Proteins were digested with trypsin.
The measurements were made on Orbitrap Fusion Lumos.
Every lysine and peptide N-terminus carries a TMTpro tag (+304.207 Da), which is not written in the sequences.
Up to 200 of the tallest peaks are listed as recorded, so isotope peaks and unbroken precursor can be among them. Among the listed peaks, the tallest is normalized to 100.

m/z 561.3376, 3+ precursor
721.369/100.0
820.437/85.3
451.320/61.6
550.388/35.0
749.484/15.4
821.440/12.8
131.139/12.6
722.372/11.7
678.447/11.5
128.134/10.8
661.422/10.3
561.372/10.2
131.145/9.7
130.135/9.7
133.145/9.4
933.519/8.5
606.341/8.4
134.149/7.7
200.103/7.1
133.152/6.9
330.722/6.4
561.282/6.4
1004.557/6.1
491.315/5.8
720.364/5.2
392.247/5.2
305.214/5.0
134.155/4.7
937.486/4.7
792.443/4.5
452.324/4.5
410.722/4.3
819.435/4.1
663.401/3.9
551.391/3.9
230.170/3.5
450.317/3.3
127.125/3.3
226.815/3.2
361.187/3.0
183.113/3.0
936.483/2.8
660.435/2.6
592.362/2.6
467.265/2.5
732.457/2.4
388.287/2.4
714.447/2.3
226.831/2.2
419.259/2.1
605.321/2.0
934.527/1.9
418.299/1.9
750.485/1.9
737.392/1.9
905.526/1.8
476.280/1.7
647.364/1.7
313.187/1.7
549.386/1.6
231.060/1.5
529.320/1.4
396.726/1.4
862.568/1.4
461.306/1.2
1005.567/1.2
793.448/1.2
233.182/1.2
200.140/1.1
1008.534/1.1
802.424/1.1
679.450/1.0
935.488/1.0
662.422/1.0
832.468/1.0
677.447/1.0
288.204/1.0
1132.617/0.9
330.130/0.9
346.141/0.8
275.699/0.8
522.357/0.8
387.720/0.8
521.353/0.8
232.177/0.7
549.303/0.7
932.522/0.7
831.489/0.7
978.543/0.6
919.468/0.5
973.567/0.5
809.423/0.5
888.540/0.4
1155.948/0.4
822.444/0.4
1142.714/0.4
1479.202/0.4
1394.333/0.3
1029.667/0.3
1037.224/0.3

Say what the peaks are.
* 451.320 = y1 +K
* 550.388 = y2 +V
* 275.699 = y2++
* 678.447 = y3 +Q
* 749.484 = y4 +A
* 862.568 = y5 +I
* 392.247 = b1 +S
* 491.315 = b2 +V
* 606.341 = b3 +D
* 721.369 = b4 +D
* 820.437 = b5 +V
* 933.519 = b6 +I
* 1004.557 = b7 +A
* 1132.617 = b8 +Q
* 660.435 = y3-H2O
* 661.422 = y3-NH3
* 732.457 = y4-NH3
* 802.424 = b5-H2O
* 792.443 = a5
* 905.526 = a6
* 200.103 = internal-AQ
* 231.060 = internal-DD
* 313.187 = internal-IAQ
* 330.130 = internal-VDD
* 305.214 = intact tag
* 127.125 = reporter
* 128.134 = reporter
* 130.135 = reporter
* 131.139 = reporter
* 131.145 = reporter
* 133.145 = reporter
* 133.152 = reporter
* 134.149 = reporter
* 134.155 = reporter
* 452.324 = y1 13C
* 551.391 = y2 13C
* 662.422 = y3-NH3 13C
* 679.450 = y3 13C
* 722.372 = b4 13C
* 750.485 = y4 13C
* 793.448 = a5 13C
* 821.440 = b5 13C
* 822.444 = b5 13C2
* 934.527 = b6 13C
* 1005.567 = b7 13C

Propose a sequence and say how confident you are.
SVDDVIAQVK
Confidence: 99%
Alternative assignments: none close

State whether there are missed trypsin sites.
No missed cleavages.

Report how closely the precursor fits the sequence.
Error +0.1 ppm vs. calculated m/z 561.3375.